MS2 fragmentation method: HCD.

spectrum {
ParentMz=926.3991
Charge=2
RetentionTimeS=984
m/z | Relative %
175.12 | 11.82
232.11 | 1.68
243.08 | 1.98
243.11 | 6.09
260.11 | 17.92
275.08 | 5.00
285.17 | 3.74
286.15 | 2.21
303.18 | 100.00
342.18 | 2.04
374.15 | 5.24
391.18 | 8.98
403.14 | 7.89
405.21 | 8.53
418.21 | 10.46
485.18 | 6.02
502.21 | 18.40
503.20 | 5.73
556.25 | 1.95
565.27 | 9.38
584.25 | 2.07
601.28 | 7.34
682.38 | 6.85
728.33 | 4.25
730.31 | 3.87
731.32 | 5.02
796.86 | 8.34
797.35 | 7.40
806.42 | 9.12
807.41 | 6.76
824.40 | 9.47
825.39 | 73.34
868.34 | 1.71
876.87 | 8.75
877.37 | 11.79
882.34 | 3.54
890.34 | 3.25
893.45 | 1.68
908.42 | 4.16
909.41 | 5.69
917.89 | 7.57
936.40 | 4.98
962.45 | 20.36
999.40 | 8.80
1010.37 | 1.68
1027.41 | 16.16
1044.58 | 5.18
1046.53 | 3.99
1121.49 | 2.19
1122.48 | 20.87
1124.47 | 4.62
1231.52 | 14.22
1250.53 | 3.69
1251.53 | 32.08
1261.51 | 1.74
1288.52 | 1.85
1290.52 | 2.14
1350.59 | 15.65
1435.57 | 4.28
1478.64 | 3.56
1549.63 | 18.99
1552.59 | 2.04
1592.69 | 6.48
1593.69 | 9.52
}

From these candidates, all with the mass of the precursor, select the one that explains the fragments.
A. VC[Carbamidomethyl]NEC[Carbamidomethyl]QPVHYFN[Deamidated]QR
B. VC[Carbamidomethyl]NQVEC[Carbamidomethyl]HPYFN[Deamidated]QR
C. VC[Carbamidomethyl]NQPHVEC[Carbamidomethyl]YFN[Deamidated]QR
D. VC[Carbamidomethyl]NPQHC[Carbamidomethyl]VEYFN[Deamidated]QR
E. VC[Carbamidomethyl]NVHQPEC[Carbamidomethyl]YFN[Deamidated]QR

B = VC[Carbamidomethyl]NQVEC[Carbamidomethyl]HPYFN[Deamidated]QR.

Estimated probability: 99%
Interpreted peaks: y2 303.18, y6 825.39, y9 1251.53, y8 1122.48, y7 962.45, b12 1549.63, b4 502.21, b2 260.11, b8 1027.41, y10 1350.59, y1 175.12, y13(2+) M+1 877.37, y3 418.21, y12 M+1 1593.69, y4 565.27, y13(2+) 876.87, y12(2+) 796.86, int C[Carbamidomethyl]NQ 403.14, parent-NH3(2+) 917.89, b5 601.28, y12 1592.69, int NQ 243.11, b4-NH3 485.18, b3 374.15, y11-NH3(2+) 731.32, int C[Carbamidomethyl]N 275.08, b9 1124.47, y5 728.33, b6 730.31, y2-H2O 285.17, y11 1478.64, b7 890.34, y2-NH3 286.15, b5-NH3 584.25, int NQV 342.18, y13-NH3(2+) 868.34, b8-NH3 1010.37, a2 232.11